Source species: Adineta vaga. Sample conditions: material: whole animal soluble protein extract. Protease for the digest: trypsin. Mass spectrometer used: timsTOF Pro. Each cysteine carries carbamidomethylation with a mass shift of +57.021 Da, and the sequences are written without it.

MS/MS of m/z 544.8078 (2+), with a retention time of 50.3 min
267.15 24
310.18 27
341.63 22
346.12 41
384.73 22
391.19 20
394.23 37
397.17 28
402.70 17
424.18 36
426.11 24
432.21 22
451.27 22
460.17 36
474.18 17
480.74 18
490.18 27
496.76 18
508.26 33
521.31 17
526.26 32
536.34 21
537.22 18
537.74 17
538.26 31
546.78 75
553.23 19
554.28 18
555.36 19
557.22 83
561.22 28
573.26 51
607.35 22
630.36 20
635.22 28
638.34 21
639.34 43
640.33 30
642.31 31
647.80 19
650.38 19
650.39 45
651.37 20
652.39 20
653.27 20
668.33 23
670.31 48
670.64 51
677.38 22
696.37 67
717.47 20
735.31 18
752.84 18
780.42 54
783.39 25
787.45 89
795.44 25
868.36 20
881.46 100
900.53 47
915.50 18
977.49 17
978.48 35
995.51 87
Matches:
#1 STLHSLGVFK: confident, 99%
Mods: none
Formula: C50H81N13O14
Calculated monoisotopic mass: 1087.6026 Da
Cleavages seen: 7 of 9
Neutral mass: 1087.601 Da
Specificity: one end was not made by the enzyme
Order taken from the database: S1-T2, F9-K10
Annotated peaks:
m/z 394.23: y7++
m/z 508.26: b5-H2O
m/z 526.26: b5
m/z 639.34: b6
m/z 650.39: y6
m/z 696.37: b7
m/z 787.45: y7
m/z 795.44: b8
m/z 900.53: y8